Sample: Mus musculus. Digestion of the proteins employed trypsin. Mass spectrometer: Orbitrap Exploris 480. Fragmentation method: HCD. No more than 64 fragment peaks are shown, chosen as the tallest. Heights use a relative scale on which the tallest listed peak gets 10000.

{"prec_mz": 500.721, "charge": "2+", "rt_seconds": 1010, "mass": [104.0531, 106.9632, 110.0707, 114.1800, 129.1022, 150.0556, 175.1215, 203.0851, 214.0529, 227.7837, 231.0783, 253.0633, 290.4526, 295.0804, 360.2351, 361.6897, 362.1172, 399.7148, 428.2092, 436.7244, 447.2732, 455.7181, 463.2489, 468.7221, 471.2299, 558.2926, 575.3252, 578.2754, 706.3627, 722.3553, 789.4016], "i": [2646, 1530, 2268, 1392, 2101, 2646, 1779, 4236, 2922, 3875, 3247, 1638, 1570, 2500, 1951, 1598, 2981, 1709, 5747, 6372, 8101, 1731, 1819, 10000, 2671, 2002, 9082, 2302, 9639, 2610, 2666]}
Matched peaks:
468.7221  precursor-CH4SO++
706.3627  y6
575.3252  y5
447.2732  y4
231.0783  b2-CH4SO
362.1172  b3-CH4SO
789.4016  y7-CH4SO
104.0531  imm(M)
295.0804  b2
129.1022  y1-H2O
558.2926  y5-NH3
360.2351  y3
Rank 1: M(+15.99)M(+15.99)MQSGRK
Confidence: strong
Modifications: oxidation on M1 and oxidation on M2 | Formula: C37H69N13O13S3 | Calculated mass: 999.4300 Da | Explained intensity: 53% | Bonds covered: 4 of 7 | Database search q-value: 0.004 | Measured neutral mass: 999.427 Da